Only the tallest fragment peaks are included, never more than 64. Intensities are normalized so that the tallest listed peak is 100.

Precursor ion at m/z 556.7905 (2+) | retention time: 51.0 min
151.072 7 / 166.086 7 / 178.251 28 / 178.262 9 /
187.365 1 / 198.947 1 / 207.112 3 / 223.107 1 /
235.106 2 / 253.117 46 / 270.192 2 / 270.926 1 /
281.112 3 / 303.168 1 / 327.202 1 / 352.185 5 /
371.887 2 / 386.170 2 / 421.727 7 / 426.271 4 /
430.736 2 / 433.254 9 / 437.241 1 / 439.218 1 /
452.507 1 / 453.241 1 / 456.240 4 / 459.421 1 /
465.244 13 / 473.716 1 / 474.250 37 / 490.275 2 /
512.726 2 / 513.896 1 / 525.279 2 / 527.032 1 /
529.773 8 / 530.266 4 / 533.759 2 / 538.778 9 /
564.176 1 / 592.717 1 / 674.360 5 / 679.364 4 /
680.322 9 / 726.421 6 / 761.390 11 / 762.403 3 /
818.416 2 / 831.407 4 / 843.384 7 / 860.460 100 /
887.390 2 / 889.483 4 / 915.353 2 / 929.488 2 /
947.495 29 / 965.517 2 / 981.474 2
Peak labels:
- y1, 166.09
- y2, 253.12
- y3, 352.19
- y4, 439.22
- y7, 680.32
- y8, 843.38
- b2, 270.19
- b3, 433.25
- b4, 490.28
- b6, 674.36
- b7, 761.39
- b8, 860.46
- b8^2, 430.74
- b9, 947.50
- b9^2, 474.25
- y2-18, 235.11
- b8-18^2, 421.73
- b9-18, 929.49
- b9-18^2, 465.24
Candidates, best first:
  RLYGPSSVSF 0.99
Formula: C51H77N13O15 | Protein: Serpin H1 (SERPINH1, P50454) | Location: 133-142 | Observed mass: 1111.566 Da | Residues the ladder does not order: R1-L2, P5-S6

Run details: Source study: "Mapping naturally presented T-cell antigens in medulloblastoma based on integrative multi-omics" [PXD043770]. The specimen is from Homo sapiens. Experimental condition: material: brain tumor tissue; clinical group: medulloblastoma; extract: HLA class I immunoprecipitation (W6/32). Enzyme: none (no digestion step). Fragmentation by CID; spectra measured on Orbitrap Fusion Lumos.